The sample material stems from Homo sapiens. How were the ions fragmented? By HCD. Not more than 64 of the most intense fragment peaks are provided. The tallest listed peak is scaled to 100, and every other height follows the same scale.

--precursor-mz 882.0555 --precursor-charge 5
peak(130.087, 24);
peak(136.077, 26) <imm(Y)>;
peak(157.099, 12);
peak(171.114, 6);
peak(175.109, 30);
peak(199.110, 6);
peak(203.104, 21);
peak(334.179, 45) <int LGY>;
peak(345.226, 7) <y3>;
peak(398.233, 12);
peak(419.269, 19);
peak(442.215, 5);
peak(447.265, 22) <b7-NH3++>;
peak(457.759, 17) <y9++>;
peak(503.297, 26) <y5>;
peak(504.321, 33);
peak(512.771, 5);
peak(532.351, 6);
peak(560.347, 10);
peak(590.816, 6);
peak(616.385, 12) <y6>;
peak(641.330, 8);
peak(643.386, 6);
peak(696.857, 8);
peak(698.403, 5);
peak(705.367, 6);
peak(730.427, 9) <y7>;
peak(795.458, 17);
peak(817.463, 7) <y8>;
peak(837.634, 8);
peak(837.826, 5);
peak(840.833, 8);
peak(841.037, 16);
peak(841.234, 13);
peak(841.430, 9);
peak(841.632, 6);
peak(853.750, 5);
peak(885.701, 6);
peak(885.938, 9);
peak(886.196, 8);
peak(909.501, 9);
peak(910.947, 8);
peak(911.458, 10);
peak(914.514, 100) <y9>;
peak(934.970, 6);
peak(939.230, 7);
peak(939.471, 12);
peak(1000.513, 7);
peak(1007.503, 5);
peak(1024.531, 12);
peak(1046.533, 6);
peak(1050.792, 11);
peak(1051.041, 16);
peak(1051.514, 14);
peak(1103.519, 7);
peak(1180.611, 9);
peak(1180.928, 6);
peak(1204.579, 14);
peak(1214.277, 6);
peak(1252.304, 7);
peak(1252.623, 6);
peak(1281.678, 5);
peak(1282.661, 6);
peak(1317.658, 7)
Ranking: {"[Acetyl]-LKEVERLIQERGWEFMWNERLGYILTC[Carbamidomethyl]PSNLGTGLR": 0.60}